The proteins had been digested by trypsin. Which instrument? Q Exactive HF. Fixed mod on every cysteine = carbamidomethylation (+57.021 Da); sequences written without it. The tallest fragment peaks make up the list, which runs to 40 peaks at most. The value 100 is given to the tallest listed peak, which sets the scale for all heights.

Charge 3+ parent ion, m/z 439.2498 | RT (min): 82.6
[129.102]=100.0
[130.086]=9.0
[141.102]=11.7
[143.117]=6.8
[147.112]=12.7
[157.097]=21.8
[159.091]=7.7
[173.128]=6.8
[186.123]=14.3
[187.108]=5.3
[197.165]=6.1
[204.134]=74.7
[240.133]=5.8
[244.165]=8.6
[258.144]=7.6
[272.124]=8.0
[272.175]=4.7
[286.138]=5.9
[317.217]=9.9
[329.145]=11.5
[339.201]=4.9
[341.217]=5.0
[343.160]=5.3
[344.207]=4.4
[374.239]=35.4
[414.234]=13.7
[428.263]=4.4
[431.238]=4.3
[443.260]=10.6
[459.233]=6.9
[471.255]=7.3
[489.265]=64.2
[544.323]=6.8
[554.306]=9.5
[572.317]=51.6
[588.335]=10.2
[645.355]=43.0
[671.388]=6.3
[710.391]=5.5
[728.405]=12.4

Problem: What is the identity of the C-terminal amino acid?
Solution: Lysine [K].

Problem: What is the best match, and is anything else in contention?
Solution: KWISGVGVDGIGK
Certainty: very high, 99%

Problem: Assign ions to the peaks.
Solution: 129.102 -> y1-H2O; 130.086 -> y1-NH3; 147.112 -> y1; 157.097 -> internal GV; 159.091 -> Imm-W; 186.123 -> y2-H2O; 187.108 -> y2-NH3; 204.134 -> y2; 240.133 -> internal ISG-H2O; 258.144 -> internal ISG; 272.124 -> internal GVD; 286.138 -> internal DGI; 317.217 -> y3; 329.145 -> internal GVDG; 343.160 -> internal DGIG; 374.239 -> y4; 428.263 -> b3; 471.255 -> y5-H2O; 489.265 -> y5; 544.323 -> a5; 554.306 -> b5-H2O; 572.317 -> b5; 588.335 -> y6; 645.355 -> y7; 671.388 -> b6; 710.391 -> b7-H2O; 728.405 -> b7

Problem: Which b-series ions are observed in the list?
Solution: b3, b5, b6 and b7.